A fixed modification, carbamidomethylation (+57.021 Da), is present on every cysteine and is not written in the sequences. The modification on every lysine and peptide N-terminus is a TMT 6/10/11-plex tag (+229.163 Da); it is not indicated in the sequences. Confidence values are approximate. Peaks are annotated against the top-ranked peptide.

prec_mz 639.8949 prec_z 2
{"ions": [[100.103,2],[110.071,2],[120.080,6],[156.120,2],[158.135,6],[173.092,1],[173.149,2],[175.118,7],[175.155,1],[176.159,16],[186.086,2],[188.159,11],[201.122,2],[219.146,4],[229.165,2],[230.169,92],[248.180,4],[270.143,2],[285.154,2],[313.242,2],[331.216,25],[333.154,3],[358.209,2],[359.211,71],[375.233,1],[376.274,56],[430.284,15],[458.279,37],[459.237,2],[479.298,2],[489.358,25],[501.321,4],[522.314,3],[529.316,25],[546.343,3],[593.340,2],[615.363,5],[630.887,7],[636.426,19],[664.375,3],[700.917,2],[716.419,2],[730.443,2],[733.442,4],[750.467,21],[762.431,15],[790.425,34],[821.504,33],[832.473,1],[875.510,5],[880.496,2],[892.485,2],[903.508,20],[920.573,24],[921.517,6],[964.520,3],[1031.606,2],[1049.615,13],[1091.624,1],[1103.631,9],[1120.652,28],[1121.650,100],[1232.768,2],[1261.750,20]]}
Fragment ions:
m/z 376.274: y1
m/z 489.358: y2
m/z 636.426: y3
m/z 750.467: y4
m/z 821.504: y5
m/z 920.573: y6
m/z 359.211: b1
m/z 458.279: b2
m/z 529.316: b3
m/z 790.425: b5
m/z 903.508: b6
m/z 733.442: y4-NH3
m/z 331.216: a1
m/z 430.284: a2
m/z 501.321: a3
m/z 762.431: a5
m/z 875.510: a6
m/z 630.887: parent-H2O²⁺
m/z 186.086: internal AN
m/z 285.154: internal VAN
m/z 333.154: internal ANF
m/z 120.080: imm. F
m/z 230.169: whole tag
Peptide call: EVANFLK
Confidence in the match: confident
Close rivals: -
PTMs: only the fixed ones
Chemical formula: C54[13C]8H101N11[15N]2O15
Explained intensity: 66%
Backbone bonds with an ion: 6 of 6
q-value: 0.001
Observed mass: 1277.775 Da

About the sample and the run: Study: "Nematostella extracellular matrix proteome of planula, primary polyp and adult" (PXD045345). The sample originates from Nematostella vectensis. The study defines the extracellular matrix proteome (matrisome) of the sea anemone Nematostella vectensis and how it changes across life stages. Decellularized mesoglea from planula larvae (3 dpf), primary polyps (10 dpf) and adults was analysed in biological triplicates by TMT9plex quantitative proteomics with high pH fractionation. The sample: material: decellularized mesoglea (extracellular matrix). Protease for the digest: trypsin. MS instrument: Q Exactive.